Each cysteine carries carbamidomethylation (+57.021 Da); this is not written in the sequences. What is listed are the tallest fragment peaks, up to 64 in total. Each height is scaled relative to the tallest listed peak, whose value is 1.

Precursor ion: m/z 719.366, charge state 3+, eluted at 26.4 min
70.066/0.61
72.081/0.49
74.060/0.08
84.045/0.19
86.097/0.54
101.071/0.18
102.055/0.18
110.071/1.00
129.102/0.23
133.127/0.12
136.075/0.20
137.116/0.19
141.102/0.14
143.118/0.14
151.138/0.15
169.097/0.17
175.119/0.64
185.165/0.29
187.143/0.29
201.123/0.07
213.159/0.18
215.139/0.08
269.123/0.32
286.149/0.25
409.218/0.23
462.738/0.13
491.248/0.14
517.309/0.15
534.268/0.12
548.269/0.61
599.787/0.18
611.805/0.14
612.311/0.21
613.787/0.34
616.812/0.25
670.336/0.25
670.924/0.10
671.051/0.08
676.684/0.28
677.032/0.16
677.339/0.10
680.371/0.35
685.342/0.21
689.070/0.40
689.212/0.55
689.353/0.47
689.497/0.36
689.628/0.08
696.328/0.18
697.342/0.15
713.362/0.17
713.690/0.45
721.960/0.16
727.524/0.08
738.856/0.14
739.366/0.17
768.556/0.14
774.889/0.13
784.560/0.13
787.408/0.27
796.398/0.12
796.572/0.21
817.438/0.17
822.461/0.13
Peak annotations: y1 (175.119) | y4 (517.309) | y5 (680.371) | y6 (817.438) | y6^2+ (409.218) | y10^2+ (616.812) | y11^2+ (685.342) | b2 (286.149) | b7 (787.408) | b8^2+ (462.738) | b9^2+ (491.248) | b10^2+ (548.269) | b11^2+ (613.787) | b12^2+ (670.336) | b13^2+ (738.856) | b2-NH3 (269.123) | a1 (102.055) | prec-H2O^3+ (713.362) | prec-NH3^3+ (713.690) | internal PA-CO (141.102) | internal PA (169.097) | imm(P) (70.066) | imm(V) (72.081) | imm(E-H2O) (84.045) | imm(L/I) (86.097) | imm(H) (110.071) | imm(Y) (136.075)
What it could be:
* ERPAYAVHGNMLHYVKDR 99%
Elemental formula: C95H146N30O26S; Calculated monoisotopic mass: 2155.0745 Da; Matched intensity: 56%; From protein: Coatomer subunit alpha (COPA, P53621); Protein positions: 322-339

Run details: The sample derives from Homo sapiens. The study maps where in the cell proteins are degraded by the proteasome in U2OS osteosarcoma cells. It combines proteasome inhibitor treatment with SILAC quantitative proteomics and subcellular fractionation into nuclear, cytosolic, membrane and cytoskeletal compartments, followed by protein or peptide fractionation before LC-MS. The sample: strain: U2OS; material: cells; method: SILAC labelling, Q Exactive. Enzyme used for proteolysis: trypsin. For these spectra the fragmentation method was HCD.